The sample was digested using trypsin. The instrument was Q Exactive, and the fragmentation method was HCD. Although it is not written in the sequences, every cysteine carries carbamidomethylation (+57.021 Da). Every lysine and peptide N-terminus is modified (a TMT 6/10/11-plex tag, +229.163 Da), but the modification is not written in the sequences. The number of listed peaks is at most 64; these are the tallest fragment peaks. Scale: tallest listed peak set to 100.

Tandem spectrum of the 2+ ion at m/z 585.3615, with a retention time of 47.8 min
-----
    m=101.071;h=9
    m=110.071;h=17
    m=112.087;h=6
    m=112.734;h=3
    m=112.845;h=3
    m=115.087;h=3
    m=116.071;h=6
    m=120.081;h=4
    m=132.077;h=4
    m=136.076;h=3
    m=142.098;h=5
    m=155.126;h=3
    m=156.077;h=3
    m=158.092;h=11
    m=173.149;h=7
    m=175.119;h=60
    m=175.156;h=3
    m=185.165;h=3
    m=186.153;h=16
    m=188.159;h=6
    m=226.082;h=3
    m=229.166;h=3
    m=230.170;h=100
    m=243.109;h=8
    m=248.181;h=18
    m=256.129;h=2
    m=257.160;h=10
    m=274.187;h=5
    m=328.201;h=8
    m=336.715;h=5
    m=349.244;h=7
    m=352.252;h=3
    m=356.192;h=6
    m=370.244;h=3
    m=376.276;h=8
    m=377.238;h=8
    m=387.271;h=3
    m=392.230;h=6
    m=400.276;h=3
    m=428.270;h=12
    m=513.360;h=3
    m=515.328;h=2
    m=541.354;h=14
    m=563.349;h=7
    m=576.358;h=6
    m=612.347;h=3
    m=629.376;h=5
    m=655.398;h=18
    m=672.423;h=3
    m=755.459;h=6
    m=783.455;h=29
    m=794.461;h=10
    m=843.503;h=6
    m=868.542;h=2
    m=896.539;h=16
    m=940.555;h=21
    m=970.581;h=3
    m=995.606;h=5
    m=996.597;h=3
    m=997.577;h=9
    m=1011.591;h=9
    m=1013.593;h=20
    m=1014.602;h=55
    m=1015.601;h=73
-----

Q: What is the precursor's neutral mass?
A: (m/z − 1.00728) × 2 = 1168.708 Da.

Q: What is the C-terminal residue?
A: R, arginine.

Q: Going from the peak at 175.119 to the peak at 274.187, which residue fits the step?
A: The step is 99.068; valine (V) has residue mass 99.068 and matches it.

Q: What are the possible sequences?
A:
- PTINQLVR (0.99)

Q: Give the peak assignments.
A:
175.119,y1
274.187,y2
387.271,y3
515.328,y4
629.376,y5
843.503,y7
428.270,b2
541.354,b3
655.398,b4
783.455,b5
896.539,b6
995.606,b7
158.092,y1-NH3
257.160,y2-NH3
370.244,y3-NH3
612.347,y5-NH3
400.276,a2
513.360,a3
755.459,a5
868.542,a6
576.358,precursor-H2O^2
356.192,internal-INQ
101.071,Q immonium
112.087,R-NH3 immonium
230.170,intact tag

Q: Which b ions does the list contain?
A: b2, b3, b4, b5, b6 and b7.

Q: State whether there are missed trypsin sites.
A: Missed sites: 0.